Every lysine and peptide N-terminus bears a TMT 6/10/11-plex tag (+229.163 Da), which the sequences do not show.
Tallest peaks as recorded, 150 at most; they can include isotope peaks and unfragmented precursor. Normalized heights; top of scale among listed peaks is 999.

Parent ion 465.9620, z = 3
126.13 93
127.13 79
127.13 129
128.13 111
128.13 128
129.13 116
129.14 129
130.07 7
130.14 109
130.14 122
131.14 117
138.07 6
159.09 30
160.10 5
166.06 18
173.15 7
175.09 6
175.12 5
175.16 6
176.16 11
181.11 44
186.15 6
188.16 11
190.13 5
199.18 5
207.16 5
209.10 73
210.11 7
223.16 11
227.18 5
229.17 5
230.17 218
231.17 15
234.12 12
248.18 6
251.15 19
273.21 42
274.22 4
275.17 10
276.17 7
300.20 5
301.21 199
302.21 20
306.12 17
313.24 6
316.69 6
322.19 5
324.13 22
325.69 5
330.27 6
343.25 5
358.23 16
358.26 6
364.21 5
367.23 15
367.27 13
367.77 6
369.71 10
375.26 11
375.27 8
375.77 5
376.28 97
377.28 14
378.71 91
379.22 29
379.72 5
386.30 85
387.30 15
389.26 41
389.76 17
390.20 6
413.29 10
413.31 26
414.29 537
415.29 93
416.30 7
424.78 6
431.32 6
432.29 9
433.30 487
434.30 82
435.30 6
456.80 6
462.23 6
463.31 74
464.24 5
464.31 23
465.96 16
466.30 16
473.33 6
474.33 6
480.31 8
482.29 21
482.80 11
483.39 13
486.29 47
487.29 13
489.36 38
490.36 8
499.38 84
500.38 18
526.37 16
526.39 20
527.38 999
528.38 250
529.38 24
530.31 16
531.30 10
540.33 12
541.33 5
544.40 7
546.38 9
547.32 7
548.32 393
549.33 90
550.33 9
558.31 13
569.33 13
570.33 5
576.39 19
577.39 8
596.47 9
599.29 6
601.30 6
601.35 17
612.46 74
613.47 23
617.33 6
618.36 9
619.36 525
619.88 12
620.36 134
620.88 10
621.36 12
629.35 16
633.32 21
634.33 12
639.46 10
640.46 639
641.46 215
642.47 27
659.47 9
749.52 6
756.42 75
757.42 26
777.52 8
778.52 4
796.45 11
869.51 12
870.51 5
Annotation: 376.28 [y1], 433.30 [y2], 619.36 [y4], 756.42 [y5], 378.71 [y5^2], 869.51 [y6], 343.25 [b1], 527.38 [b3], 640.46 [b4], 777.52 [b5], 389.26 [b5^2], 482.29 [b7^2], 358.26 [y1-H2O], 601.35 [y4-H2O], 369.71 [y5-H2O^2], 499.38 [a3], 612.46 [a4], 749.52 [a5], 465.96 [precursor^3], 223.16 [internal-IH-CO], 251.15 [internal-IH], 322.19 [internal-AIH], 324.13 [internal-HDA], 230.17 [whole tag], 126.13 [reporter], 127.13 [reporter], 127.13 [reporter], 128.13 [reporter], 128.13 [reporter], 129.13 [reporter], 129.14 [reporter], 130.14 [reporter], 130.14 [reporter], 131.14 [reporter], 231.17 [whole tag+i], 377.28 [y1+i], 379.22 [y5^2+i], 379.72 [y5^2+2i], 389.76 [b5^2+i], 434.30 [y2+i], 435.30 [y2+2i], 466.30 [precursor^3+i], 482.80 [b7^2+i], 500.38 [a3+i], 528.38 [b3+i], 529.38 [b3+2i], 613.47 [a4+i], 620.36 [y4+i], 621.36 [y4+2i], 641.46 [b4+i], 642.47 [b4+2i], 757.42 [y5+i], 778.52 [b5+i], 870.51 [y6+i]
Assignment: ILAIHDAGK, fair
Measured neutral mass: 1394.864 Da

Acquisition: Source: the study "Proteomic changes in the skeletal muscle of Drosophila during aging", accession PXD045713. Taxon: Drosophila melanogaster. Proteins were subjected to digestion with trypsin. MS2 spectra: HCD, acquired on Orbitrap Fusion.